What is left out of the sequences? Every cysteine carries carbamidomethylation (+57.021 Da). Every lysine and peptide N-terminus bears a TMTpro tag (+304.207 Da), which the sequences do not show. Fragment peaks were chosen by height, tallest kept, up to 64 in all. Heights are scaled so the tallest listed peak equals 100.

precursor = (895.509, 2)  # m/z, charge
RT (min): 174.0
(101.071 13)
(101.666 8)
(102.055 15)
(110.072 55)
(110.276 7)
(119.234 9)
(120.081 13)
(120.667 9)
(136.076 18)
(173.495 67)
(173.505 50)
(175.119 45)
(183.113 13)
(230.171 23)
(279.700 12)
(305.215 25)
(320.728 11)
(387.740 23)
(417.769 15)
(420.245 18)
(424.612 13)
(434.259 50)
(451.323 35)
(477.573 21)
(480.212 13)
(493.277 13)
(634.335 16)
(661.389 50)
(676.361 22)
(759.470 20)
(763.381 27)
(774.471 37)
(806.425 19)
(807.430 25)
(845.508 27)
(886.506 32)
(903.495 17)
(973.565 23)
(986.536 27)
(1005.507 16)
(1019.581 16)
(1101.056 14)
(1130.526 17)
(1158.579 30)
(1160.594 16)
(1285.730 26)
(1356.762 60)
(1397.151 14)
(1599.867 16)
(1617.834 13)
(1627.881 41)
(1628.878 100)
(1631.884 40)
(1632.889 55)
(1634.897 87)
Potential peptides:
#1 EAGNINQSLLTLGR: 0.90
Modifications: only the fixed ones | Cleavages seen: 6 of 13 | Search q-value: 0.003 | From protein: Kinesin-like protein KIF11 (Kif11, Q6P9P6) | Precursor neutral mass: 1789.003 Da | Stretches of unproven order: G3-N4, I5-N6, S8-G13
Assignments:
ion	m/z
imm Q	101.07
imm E	102.06
y1	175.12
whole tag	305.22
b1	434.26
b4	676.36
y7	759.47
precursor-18^2	886.51
b6	903.50
y12	1285.73
y13	1356.76

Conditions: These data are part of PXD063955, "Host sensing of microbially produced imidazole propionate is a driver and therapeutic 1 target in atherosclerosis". The sample originates from Mus musculus. Enzyme used for proteolysis: trypsin. Instrument = Orbitrap Fusion; fragmentation = HCD.